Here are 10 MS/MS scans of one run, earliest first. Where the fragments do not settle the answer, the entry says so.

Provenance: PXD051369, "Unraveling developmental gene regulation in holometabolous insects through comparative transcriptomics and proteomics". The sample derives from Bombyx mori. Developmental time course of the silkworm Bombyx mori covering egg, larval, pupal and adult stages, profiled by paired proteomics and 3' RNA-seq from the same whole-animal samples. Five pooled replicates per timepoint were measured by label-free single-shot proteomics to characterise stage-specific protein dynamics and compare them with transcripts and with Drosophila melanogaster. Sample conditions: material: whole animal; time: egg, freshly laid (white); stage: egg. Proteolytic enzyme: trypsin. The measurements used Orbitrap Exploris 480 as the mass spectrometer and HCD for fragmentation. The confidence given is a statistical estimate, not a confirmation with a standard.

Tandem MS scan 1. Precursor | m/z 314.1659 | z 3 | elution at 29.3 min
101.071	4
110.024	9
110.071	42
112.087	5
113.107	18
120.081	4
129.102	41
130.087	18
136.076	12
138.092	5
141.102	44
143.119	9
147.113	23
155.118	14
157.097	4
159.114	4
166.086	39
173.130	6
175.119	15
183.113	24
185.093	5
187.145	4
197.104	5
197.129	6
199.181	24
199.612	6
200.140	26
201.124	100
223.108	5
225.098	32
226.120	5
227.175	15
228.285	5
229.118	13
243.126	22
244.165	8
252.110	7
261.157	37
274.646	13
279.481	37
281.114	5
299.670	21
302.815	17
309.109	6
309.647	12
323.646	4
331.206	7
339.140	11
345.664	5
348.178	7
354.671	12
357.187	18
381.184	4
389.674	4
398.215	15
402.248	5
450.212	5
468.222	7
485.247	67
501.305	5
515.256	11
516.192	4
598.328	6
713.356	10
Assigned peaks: 147.113 is y1 +K, 261.157 is y2 +N, 398.215 is y3 +H, 199.612 is y3²⁺, 485.247 is y4 +S, 243.126 is y4²⁺, 598.328 is y5 +L, 299.670 is y5²⁺, 713.356 is y6 +D, 357.187 is y6²⁺, 129.102 is y1-H2O, 130.087 is y1-NH3, 381.184 is y3-NH3, 468.222 is y4-NH3, 348.178 is y6-H2O²⁺, 200.140 is a2, 339.140 is int SHN, 110.071 is H immonium
Peptide call: NLDLSHNK, 99%

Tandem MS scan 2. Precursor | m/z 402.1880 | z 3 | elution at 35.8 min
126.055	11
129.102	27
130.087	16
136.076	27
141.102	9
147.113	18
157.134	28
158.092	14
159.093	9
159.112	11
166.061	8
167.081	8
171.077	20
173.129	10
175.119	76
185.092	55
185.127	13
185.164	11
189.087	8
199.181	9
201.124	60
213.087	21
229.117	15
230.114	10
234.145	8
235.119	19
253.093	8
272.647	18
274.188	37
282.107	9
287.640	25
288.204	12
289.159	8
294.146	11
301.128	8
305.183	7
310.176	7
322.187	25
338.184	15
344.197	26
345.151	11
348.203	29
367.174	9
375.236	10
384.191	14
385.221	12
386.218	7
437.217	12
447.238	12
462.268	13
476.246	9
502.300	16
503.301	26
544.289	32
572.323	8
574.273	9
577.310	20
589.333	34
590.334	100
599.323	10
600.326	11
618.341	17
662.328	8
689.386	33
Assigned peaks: 147.113 is y1 +K, 310.176 is y2 +Y, 447.238 is y3 +H, 544.289 is y4 +P, 272.647 is y4²⁺, 129.102 is y1-H2O, 130.087 is y1-NH3, 189.087 is a2, 136.076 is Y immonium
Peptide call: ESDLTDPHYK, 90%

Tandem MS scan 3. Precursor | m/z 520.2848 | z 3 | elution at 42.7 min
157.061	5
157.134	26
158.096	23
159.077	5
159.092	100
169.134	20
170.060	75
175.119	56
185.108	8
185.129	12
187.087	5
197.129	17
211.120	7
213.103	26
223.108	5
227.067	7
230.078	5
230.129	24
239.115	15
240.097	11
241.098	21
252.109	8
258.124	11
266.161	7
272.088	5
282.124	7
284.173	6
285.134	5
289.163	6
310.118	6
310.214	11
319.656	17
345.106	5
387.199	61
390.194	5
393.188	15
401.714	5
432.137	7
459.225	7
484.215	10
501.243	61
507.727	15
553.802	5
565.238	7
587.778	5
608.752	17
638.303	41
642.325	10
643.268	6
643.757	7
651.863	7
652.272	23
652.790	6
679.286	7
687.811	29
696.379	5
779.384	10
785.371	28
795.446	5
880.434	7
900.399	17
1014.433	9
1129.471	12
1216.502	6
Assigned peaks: 284.173 is y2 +HK, 642.325 is y6, 779.384 is y7 +H, 390.194 is y7²⁺, 880.434 is y8 +T, 553.802 is y10²⁺ +LL, 651.863 is y12²⁺ +PV, 266.161 is y2-H2O, 239.115 is b2-H2O, 240.097 is b2-NH3
Peptide call: QQPVLLTHGDSVHK, 90%
Probable second peptide in the scan: WASSDNDFHNPDR (3+), giving 175.119 is y1, 258.124 is b2, 387.199 is y3, 501.243 is y4, 638.303 is y5, 785.371 is y6, 900.399 is y7, 1129.471 is y9, 1216.502 is y10

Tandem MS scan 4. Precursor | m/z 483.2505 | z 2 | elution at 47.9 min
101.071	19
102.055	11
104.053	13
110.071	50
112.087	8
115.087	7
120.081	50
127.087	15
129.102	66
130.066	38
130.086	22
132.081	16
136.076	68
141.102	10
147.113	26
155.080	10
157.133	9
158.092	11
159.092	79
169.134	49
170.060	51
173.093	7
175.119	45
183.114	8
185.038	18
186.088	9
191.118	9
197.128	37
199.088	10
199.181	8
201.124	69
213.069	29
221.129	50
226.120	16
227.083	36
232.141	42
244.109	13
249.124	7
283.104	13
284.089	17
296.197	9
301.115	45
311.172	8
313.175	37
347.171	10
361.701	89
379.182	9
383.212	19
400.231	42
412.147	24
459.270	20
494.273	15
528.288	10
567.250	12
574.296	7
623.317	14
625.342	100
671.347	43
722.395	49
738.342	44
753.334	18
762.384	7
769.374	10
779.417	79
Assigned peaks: 175.119 is y1 +R, 400.231 is y3 +PQ, 528.288 is y4 +Q, 625.342 is y5 +P, 313.175 is y5²⁺, 722.395 is y6 +P, 361.701 is y6²⁺, 779.417 is y7 +G, 244.109 is b2 +WG, 158.092 is y1-NH3, 762.384 is y7-NH3, 101.071 is Q immonium, 112.087 is R-NH3 immonium, 159.092 is W immonium
Peptide call: WGPPQPQR, 99%

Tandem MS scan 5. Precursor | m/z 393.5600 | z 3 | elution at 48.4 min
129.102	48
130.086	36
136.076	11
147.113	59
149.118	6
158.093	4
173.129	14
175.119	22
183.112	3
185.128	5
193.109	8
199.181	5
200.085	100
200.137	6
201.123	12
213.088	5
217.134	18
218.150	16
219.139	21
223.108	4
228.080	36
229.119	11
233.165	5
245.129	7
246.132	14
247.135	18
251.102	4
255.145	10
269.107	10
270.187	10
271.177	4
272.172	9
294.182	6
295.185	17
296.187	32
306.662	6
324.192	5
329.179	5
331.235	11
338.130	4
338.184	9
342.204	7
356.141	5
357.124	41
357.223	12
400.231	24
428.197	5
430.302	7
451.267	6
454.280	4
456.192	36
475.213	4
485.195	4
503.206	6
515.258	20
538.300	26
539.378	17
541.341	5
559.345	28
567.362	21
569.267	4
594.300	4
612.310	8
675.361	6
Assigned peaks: 175.119 is y1 +R, 272.172 is y2 +P, 400.231 is y4 +GA, 515.258 is y5 +D, 612.310 is y6 +P, 306.662 is y6²⁺, 201.123 is b2 +SL, 357.223 is b3 +R, 454.280 is b4 +P, 567.362 is b5 +L, 158.093 is y1-NH3, 255.145 is y2-NH3, 594.300 is y6-H2O, 183.112 is b2-H2O, 173.129 is a2
Peptide call: SLRPLPDGAPR, 99%
Probable second peptide in the scan: HMSFHSYLR (3+), giving 269.107 is b2, 356.141 is b3, 451.267 is y3, 503.206 is b4, 538.300 is y4, 675.361 is y5

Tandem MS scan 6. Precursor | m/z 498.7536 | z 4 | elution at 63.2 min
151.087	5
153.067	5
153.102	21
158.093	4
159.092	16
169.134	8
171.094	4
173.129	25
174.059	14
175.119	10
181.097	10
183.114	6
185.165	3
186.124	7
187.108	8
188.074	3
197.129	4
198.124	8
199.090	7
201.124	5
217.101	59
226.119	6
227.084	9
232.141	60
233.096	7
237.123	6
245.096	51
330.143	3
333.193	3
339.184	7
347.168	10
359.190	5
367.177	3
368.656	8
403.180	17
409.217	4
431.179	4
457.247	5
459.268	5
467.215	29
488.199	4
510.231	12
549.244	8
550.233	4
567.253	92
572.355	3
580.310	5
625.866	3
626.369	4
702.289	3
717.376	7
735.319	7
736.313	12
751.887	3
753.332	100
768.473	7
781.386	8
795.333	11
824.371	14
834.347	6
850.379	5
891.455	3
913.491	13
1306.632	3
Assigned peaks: 175.119 is y1 +R, 580.310 is y4 +EYL, 717.376 is y5 +H, 359.190 is y5²⁺, 913.491 is y7 +PV, 457.247 is y7²⁺, 1306.632 is y10 +ETY, 751.887 is y12²⁺ +PV, 158.093 is y1-NH3, 233.096 is a2
Peptide call: METKPVETYPVHEYLR, 90%

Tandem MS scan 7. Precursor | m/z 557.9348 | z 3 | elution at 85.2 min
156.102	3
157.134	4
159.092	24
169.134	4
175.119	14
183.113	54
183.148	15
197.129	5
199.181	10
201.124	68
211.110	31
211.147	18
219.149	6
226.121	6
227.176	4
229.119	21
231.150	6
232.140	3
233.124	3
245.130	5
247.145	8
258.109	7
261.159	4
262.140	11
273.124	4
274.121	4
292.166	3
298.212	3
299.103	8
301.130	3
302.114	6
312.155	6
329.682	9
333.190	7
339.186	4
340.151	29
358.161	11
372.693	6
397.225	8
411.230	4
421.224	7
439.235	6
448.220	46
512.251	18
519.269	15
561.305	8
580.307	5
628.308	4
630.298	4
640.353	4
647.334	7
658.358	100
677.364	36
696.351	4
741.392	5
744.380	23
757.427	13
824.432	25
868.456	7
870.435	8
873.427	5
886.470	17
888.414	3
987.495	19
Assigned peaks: 175.119 is y1 +R, 232.140 is y2 +G, 333.190 is y3 +T, 519.269 is y4 +W, 647.334 is y5 +Q, 744.380 is y6 +P, 372.693 is y6²⁺, 873.427 is y7 +E, 258.109 is b3 +AAD, 630.298 is y5-NH3, 159.092 is W immonium
Peptide call: AADWNLQEPQWTGR, 90%
Probable second peptide in the scan: EVEVPIWDK (2+), giving 229.119 is b2, 262.140 is y2, 358.161 is b3, 448.220 is y3, 561.305 is y4, 658.358 is y5, 757.427 is y6, 886.470 is y7

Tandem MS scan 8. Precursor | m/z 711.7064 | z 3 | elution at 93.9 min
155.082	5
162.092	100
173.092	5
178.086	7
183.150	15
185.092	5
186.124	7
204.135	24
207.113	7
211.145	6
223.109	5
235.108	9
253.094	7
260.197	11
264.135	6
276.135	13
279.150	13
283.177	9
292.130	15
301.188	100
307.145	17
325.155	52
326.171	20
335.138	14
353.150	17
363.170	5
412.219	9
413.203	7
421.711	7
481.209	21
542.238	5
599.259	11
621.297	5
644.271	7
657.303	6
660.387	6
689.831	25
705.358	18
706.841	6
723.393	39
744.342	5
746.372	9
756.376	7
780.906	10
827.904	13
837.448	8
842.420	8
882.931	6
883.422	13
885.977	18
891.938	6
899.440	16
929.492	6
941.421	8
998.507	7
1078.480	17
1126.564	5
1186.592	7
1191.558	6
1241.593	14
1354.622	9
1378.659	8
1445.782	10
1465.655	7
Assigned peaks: 260.197 is y2 +IK, 1445.782 is y13, 723.393 is y13²⁺, 780.906 is y14²⁺ +D, 837.448 is y15²⁺ +L, 885.977 is y16²⁺ +P, 929.492 is y17²⁺ +S, 276.135 is b3 +GAF, 363.170 is b4 +S
Peptide call: GAFSPLDPSSFSRPEQAVIK, 90%

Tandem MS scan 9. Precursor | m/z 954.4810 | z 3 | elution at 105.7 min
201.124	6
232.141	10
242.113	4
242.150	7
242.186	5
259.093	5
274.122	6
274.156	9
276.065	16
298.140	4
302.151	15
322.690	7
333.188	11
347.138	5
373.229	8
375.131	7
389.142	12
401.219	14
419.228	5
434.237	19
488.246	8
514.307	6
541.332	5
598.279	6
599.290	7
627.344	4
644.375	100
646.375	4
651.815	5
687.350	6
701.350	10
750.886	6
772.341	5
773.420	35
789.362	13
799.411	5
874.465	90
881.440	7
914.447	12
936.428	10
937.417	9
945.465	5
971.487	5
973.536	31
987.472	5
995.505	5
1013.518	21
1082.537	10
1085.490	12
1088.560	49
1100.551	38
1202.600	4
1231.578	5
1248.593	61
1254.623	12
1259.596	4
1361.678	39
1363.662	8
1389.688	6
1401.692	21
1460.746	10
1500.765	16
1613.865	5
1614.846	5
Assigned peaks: 232.141 is y2 +GR, 333.188 is y3 +T, 434.237 is y4 +T, 644.375 is y6 +PI, 322.690 is y6²⁺, 773.420 is y7 +E, 874.465 is y8 +T, 973.536 is y9 +V, 1088.560 is y10 +D, 1248.593 is y11 +C(cam), 1361.678 is y12 +L, 1460.746 is y13 +V, 242.186 is b2 +LK, 541.332 is b5 +GIE, 914.447 is b8 +EED, 1013.518 is b9 +V, 1100.551 is b10 +S, 1254.623 is b12 +PG, 1401.692 is b13 +F, 701.350 is b13²⁺, 1500.765 is b14 +V, 750.886 is b14²⁺, 627.344 is y6-NH3, 995.505 is b9-H2O, 1082.537 is b10-H2O, 201.124 is int VT, 242.113 is int SPG, 259.093 is int EE, 274.122 is int LC(cam), 276.065 is int C(cam)D, 302.151 is int PGF, 401.219 is int PGFV, 514.307 is int PGFVL
Peptide call: LKGIEEEDVSPGFVLC(cam)DVTEPITTGR, 99%

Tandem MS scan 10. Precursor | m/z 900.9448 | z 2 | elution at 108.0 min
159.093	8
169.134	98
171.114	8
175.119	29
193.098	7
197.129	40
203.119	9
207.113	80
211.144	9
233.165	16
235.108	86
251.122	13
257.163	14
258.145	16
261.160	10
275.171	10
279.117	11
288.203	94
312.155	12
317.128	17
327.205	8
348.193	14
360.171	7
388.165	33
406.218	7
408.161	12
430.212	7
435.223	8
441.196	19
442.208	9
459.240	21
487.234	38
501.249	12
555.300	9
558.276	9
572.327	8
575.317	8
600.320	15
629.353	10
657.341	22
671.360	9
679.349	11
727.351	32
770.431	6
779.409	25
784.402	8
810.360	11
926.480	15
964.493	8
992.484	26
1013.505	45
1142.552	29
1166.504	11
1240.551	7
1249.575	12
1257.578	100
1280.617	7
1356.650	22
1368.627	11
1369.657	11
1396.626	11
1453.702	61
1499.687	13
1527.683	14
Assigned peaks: 348.193 is y3 +NSK, 435.223 is y4 +S, 279.117 is b2 +FM, 408.161 is b3 +E, 1453.702 is b12, 251.122 is a2
Peptide call: FMEIQQAYEILSNSK, 50%